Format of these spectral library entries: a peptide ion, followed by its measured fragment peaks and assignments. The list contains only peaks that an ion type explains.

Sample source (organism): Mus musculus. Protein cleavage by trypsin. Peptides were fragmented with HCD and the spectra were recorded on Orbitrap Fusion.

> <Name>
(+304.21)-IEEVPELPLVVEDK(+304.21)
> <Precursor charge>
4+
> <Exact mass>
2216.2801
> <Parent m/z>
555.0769
       mz      RA % annotation
=============================
  102.055        10 immonium E
  183.150        17 int LP-28
  199.108         8 int PE-28
  201.124         6 int EV-28
  211.145        27    int LP
  226.164         3      y1^2
  227.103        39    int PE
  229.118         5    int EV
  283.678         5      y2^2
  305.216        10 intact tag
  310.213        20   int PLV
  339.194         2   y3-18^2
  340.188        26   int PEL
  390.305         6        a1
  409.282         4  int PLVV
  418.300        23        b1
  437.241         6  int PELP
  439.256         2  int VPEL
  451.321        36        y1
  519.346         2        a2
  547.343        31        b2
  550.325        13 int PELPL
  552.336         4      y7^2
  566.349        36        y2
  648.391        13        a3
  649.393        19 int PELPLV
  676.385       100        b3
  695.391        35        y3
  747.459         7        a4
  775.453        45        b4
  794.460        24        y4
  893.528         8        y5
 1001.549        18        b6
 1006.612         2        y6
 1103.664        12        y7
 1114.633        14        b7
END
Estimated confidence: 0.99

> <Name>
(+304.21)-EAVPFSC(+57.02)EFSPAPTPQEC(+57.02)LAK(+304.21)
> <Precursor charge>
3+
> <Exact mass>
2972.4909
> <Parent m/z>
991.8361
       mz      RA % annotation
=============================
  120.081        13 immonium F
  141.103         4 int PA-28
  169.097         6    int PA
  171.113        10    int AV
  181.098         6 int PT-18
  199.108         8    int PT
  226.119        21    int PQ
  235.108         5    int FS
  290.081         8 int C(+57.02)E
  305.215         8 intact tag
  355.162        11   int PQE
  377.113         6 int SC(+57.02)E
  434.258        14        b1
  451.322        38        y1
  505.296        40        b2
  522.359        43        y2
  575.318        50      y7^2
  576.371        20        a3
  604.365       100        b3
  621.236        11 int PFSC(+57.02)E
  635.443        15        y3
  674.374        10      y9^2
  758.419         7     y11^2
  795.476        25        y4
  848.487        11        b5
  924.517        23        y5
  935.515         9        b6
 1149.630        29        y7
 1224.593         7        b8
 1347.731        18        y9
 1458.706         6       b10
END
Estimated confidence: 0.99